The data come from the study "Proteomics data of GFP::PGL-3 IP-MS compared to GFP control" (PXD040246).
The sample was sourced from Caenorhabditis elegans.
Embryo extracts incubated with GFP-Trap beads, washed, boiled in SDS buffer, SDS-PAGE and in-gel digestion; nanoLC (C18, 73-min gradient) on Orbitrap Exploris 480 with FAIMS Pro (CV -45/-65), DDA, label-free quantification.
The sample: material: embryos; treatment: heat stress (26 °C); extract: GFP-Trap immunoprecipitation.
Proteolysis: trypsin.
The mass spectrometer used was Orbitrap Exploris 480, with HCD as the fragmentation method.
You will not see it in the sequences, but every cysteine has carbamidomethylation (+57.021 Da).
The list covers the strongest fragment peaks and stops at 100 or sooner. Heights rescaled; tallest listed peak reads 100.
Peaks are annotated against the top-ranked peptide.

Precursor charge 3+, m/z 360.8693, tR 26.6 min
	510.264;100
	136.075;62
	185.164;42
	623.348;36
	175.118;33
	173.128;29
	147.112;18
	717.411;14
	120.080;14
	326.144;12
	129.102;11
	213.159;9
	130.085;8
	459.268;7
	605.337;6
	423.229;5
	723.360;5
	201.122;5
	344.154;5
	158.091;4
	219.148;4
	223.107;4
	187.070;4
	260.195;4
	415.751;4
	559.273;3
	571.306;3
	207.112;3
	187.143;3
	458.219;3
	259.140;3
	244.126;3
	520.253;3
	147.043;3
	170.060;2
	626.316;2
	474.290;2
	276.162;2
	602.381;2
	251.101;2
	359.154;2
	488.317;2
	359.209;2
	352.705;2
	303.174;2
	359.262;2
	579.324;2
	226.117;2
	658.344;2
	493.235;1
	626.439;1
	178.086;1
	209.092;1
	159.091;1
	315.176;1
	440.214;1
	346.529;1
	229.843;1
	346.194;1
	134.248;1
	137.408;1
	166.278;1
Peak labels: y1 = 147.112, y2 = 260.195, y3 = 359.262, y4 = 474.290, y5 = 602.381, y6 = 717.411, y6^2+ = 359.209, y7^2+ = 415.751, y8^2+ = 459.268, b2 = 251.101, y1-H2O = 129.102, y1-NH3 = 130.085, a2 = 223.107, DKD internal = 359.154, DKDV internal = 458.219, imm. Y = 136.075
Potential peptides:
1) YSIDKDVLK (confidence 0.99)
Molecular formula: C49H81N11O16
Intensity explained: 28%
Backbone bonds with an ion: 8 of 8
Order not shown by the fragments: none